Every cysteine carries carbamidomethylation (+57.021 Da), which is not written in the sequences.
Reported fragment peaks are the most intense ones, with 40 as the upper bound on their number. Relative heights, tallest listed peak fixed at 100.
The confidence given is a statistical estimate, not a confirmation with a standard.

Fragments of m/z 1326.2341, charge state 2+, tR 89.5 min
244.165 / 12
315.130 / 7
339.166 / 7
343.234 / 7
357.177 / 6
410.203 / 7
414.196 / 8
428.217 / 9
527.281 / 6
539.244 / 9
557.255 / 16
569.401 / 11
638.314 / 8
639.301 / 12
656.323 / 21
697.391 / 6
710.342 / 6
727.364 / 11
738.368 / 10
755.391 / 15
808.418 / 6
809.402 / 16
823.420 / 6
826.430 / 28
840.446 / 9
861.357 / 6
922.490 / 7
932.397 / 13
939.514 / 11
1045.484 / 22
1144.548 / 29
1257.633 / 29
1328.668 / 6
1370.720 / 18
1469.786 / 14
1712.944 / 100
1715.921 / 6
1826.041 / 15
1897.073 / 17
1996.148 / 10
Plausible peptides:
1) ELNAEVVALPYENEDLALVIIVPK (confidence 90%)
PTMs: none
Molecular formula: C122H199N27O38
Theoretical neutral mass: 2650.4469 Da
Error: +2.5 ppm
Backbone bonds with an ion: 11 of 23
Measured neutral mass: 2650.454 Da
Residues whose order the peaks leave open: E1-N3, P10-E12, N13-V19, P23-K24
Labelled peaks:
- y2, 244.165
- int NAE, 315.130
- b3-18, 339.166
- y3, 343.234
- b3, 357.177
- b4-18, 410.203
- int NAEV, 414.196
- b4, 428.217
- b5-18, 539.244
- b5, 557.255
- y5, 569.401
- b6-18, 638.314
- b6-17, 639.301
- b6, 656.323
- b7-17, 738.368
- b7, 755.391
- b8-18, 808.418
- b8-17, 809.402
- b8, 826.430
- b9-17, 922.490
- b9, 939.514
- b12, 1328.668
- y15, 1712.944
- y16, 1826.041
- y17, 1897.073
- y18, 1996.148

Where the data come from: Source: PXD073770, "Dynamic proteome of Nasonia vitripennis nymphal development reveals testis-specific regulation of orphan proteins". Sample species: Nasonia vitripennis. Peptides were produced with trypsin as the protease. Measured on Q Exactive HF.